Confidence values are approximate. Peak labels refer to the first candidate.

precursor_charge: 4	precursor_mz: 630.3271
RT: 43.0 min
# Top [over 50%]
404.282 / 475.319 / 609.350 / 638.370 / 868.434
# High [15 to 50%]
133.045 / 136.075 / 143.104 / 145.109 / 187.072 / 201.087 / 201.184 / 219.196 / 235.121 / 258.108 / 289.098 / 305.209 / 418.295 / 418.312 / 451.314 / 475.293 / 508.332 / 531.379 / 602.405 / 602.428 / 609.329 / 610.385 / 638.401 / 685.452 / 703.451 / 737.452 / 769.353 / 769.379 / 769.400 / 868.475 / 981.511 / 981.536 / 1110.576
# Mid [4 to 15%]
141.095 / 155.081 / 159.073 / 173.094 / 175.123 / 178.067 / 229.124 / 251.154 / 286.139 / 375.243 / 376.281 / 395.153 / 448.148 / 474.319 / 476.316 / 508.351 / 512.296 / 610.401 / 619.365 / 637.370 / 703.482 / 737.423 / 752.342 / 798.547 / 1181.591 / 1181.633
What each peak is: none made
Possible sequences: no reliable match

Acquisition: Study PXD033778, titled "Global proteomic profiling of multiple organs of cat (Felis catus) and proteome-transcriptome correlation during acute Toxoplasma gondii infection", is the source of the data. The sample under study is from Felis catus. The sample: time: 7 days post-infection. Cleavage enzyme: trypsin. Source instrument: TripleTOF 5600.